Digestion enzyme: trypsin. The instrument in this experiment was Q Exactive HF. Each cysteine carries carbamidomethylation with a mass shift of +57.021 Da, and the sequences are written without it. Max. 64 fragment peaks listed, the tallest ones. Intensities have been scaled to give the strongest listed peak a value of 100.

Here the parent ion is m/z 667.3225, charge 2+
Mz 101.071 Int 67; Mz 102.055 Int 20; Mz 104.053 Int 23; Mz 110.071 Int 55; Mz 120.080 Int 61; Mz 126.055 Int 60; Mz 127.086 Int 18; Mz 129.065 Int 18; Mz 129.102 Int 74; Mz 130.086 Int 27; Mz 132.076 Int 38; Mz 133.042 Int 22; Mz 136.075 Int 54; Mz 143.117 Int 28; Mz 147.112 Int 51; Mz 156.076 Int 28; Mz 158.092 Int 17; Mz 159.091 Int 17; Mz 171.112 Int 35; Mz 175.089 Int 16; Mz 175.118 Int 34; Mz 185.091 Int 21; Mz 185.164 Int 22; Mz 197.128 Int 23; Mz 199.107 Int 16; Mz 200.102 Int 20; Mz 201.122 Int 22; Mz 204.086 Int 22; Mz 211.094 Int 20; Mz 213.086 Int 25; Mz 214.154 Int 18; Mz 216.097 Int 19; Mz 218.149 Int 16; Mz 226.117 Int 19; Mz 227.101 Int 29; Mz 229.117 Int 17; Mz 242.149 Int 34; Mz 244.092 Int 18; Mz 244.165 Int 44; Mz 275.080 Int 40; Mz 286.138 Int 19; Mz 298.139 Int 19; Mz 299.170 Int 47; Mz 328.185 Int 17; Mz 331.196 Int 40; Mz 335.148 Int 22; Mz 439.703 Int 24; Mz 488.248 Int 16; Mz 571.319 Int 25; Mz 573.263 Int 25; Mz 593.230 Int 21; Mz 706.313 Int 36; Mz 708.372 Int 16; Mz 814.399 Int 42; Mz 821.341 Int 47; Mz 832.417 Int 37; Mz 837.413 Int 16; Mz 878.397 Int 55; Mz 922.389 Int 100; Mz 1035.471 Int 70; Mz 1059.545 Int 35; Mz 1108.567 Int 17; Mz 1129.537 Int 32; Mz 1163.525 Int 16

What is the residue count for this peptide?
Its length is 11 residues.

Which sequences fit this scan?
{"VAQLTDLEECR": 0.99}

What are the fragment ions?
  175.118 y1
  335.148 y2
  593.230 y4
  706.313 y5
  821.341 y6
  922.389 y7
  1035.471 y8
  1163.525 y9
  171.112 b2
  299.170 b3
  158.092 y1-NH3
  573.263 y9-H2O++
  143.117 a2
  101.071 immonium Q
  102.055 immonium E
  133.042 immonium C(cam)

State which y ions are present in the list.
y1, y2, y4, y5, y6, y7, y8 and y9.

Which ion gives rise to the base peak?
m/z 922.389 represents y7, namely the last 7 residues (TDLEECR), charge 1+.

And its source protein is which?
Protein LZIC-like (LOC116291430, A0A6P8HHN3, Actinia tenebrosa), residues 24 to 34.